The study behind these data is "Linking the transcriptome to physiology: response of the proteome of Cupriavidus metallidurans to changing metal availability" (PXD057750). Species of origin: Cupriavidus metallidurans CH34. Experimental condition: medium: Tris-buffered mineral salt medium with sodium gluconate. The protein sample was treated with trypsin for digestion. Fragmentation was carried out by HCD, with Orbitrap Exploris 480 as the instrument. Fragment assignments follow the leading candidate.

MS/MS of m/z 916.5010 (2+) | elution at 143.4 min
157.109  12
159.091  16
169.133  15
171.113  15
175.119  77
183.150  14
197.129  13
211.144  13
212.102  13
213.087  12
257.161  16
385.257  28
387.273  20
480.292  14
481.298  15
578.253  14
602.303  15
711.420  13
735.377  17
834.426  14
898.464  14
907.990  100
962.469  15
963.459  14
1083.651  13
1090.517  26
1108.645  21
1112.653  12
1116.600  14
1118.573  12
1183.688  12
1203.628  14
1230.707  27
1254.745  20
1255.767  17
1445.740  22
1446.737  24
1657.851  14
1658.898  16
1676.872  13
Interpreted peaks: 175.119 (y1 +R), 387.273 (y3 +IV), 1112.653 (y9), 1183.688 (y10 +A), 1254.745 (y11 +A), 578.253 (b4), 962.469 (b8), 1090.517 (b9 +Q), 602.303 (b10(2+) +L), 1445.740 (b12 +LE), 1657.851 (b14 +IV), 157.109 (y1-H2O), 257.161 (y2-NH3), 907.990 (precursor-NH3(2+)), 1446.737 (b12+i)
Rank 1: REYEAALEQLLEIVR, probability 0.99
Modifications: none
Molecular formula: C81H134N22O26
Error: +1.9 ppm
Matched intensity: 51%
Backbone bonds with an ion: 8 of 14
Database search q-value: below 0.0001
Source protein: Thioredoxin (Rmet_2636, Q1LK13)